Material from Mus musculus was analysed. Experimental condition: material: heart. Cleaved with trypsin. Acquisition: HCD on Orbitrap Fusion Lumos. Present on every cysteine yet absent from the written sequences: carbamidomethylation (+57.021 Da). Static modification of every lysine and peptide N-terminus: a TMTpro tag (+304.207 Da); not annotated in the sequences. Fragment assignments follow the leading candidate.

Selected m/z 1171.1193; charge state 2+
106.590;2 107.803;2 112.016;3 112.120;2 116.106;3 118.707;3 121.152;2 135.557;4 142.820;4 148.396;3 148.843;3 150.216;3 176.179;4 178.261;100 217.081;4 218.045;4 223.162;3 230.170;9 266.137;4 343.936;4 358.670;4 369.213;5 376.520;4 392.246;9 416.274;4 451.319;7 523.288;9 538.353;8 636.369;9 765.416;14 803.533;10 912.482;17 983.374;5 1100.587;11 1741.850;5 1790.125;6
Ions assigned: {"b1": 392.246, "y1": 451.319, "b2": 523.288, "y2": 538.353, "b3": 636.369, "b4": 765.416, "b5": 912.482, "y7": 1100.587}
Proposed sequence: SMLEFVETPSYQSSK
Reliability: near certain, 99%
PTMs: only the fixed ones; Elemental formula: C92[13C]14H167N19[15N]4O33S; Monoisotopic mass: 2340.2168 Da; Intensity explained: 29%; Bonds covered: 8 of 14; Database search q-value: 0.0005; From protein: Nebulette (Nebl, Q0II04); Residues: 315-329; Taxon: Mus musculus; Measured neutral mass: 2340.224 Da; Order not shown by the fragments: V6-T8, P9-S13